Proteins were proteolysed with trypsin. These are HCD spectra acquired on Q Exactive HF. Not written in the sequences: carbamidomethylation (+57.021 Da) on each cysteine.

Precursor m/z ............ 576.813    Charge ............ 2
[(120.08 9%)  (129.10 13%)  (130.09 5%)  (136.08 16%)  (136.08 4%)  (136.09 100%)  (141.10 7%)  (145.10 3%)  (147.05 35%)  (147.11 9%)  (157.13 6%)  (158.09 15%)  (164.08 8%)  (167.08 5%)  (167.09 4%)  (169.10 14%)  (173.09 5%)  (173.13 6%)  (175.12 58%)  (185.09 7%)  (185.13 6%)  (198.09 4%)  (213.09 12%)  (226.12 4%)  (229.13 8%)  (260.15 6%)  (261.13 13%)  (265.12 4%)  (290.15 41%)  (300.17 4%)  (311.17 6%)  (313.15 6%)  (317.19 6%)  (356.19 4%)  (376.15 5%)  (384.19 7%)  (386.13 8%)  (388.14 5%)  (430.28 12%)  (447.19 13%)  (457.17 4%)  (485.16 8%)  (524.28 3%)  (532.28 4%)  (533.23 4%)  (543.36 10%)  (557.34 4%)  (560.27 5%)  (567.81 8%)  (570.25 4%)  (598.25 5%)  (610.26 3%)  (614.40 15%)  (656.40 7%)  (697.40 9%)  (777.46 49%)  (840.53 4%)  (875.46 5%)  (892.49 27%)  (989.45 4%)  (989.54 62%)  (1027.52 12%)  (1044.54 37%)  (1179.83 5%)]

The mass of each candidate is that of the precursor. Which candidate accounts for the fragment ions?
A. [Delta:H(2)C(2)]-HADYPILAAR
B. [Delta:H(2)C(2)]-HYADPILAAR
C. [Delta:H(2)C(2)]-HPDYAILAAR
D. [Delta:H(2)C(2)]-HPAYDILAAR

Candidate C.

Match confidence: 0.85
Peak identities: {"136.08": "Y immonium", "136.09": "a1", "157.13": "internal AI-28", "158.09": "y1-17", "164.08": "b1", "175.12": "y1", "185.09": "internal PD-28", "185.13": "internal AI", "213.09": "internal PD", "229.13": "y2-17", "261.13": "b2", "300.17": "y3-17", "317.19": "y3", "376.15": "internal PDY", "430.28": "y4", "447.19": "internal PDYA", "543.36": "y5", "560.27": "internal PDYAI", "567.81": "precursor-18^2", "610.26": "b5", "614.40": "y6", "777.46": "y7", "875.46": "y8-17", "892.49": "y8", "989.54": "y9"}